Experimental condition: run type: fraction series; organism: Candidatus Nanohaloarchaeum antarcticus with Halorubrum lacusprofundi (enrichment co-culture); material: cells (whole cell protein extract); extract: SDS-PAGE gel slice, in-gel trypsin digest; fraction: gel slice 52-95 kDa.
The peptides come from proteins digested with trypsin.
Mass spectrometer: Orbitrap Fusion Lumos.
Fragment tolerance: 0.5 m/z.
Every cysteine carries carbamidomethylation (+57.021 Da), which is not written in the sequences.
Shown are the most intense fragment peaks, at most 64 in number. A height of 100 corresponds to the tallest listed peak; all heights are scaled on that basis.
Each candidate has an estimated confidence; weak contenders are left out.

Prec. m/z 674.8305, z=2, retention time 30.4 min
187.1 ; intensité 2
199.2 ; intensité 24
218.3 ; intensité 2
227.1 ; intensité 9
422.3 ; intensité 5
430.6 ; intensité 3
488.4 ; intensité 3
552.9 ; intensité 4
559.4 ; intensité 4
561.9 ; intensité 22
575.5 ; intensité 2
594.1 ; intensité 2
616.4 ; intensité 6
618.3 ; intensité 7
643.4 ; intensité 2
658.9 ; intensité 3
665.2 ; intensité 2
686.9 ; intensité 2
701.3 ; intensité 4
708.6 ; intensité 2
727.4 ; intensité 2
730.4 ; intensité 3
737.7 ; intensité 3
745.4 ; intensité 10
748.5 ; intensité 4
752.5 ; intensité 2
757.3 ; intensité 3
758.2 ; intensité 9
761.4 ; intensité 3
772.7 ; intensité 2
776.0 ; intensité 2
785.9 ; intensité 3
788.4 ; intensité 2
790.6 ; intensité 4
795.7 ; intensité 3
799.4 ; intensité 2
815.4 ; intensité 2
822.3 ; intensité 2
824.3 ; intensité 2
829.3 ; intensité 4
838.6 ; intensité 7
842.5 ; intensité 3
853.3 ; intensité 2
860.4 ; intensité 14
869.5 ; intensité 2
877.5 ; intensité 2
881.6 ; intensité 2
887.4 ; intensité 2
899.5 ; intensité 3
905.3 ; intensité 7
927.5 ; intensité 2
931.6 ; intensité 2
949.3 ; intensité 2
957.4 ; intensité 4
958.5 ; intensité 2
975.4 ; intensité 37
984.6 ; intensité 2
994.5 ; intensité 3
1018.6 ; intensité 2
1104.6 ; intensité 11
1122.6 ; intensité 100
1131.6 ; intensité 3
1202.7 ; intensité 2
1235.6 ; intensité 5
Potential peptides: {"LIFDDEGHGFAK": "99%"}
Formula: C62H89N15O19 | Calculated mass: 1347.6459 Da | Error: +0.4 ppm | Explained intensity: 70% | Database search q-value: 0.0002 | Residues whose order the peaks leave open: G9-F10
Peaks accounted for: y10 (1122.6), y9 (975.4), a2 (199.2), y10²⁺ (561.9), y8 (860.4), y10-H2O (1104.6), y7 (745.4), b2 (227.1), y11²⁺ (618.3), y6 (616.4), y4 (422.3), y11 (1235.6), y9-H2O (957.4), y5 (559.4), b10 (1131.6), y8-H2O (842.5), y9²⁺ (488.4), a8 (899.5), y7-H2O (727.4), b8 (927.5), b11 (1202.7)